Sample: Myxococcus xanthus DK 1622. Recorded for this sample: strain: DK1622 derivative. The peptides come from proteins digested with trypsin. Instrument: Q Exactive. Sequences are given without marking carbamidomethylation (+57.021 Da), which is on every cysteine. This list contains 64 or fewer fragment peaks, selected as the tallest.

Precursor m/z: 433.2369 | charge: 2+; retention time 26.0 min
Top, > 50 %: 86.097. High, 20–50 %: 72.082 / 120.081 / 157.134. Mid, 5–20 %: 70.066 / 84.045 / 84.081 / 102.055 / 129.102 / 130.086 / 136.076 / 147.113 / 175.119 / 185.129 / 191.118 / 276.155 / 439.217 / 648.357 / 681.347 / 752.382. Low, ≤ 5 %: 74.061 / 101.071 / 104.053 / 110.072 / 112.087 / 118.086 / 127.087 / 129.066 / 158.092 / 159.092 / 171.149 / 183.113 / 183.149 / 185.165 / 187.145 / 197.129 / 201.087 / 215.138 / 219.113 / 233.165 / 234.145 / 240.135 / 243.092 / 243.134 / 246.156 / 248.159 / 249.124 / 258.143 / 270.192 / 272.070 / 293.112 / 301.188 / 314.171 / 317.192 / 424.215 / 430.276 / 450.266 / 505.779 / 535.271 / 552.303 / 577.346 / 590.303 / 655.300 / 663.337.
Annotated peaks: 147.113 -> y1; 276.155 -> y2; 439.217 -> y3; 552.303 -> y4; 681.347 -> y5; 752.382 -> y6; 185.129 -> b2; 314.171 -> b3; 129.102 -> y1-H2O; 130.086 -> y1-NH3; 258.143 -> y2-H2O; 535.271 -> y4-NH3; 663.337 -> y5-H2O; 157.134 -> a2; 201.087 -> internal AE; 215.138 -> internal EL-CO; 243.134 -> internal EL; 293.112 -> internal YE; 84.045 -> immonium E-H2O; 84.081 -> immonium K-NH3; 86.097 -> immonium L/I; 102.055 -> immonium E; 136.076 -> immonium Y
Best candidate: LAELYEK, probability 99%
PTMs: none
Molecular formula: C40H64N8O13
Precursor mass error: -0.0 ppm
Bonds covered: 6 of 6
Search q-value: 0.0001
Protein: Adventurous gliding motility protein AgmK (agmK, Q1D2V1)
Protein positions: 682-688
Organism: Myxococcus xanthus
Neutral mass: 864.459 Da
Residues the ladder does not order: none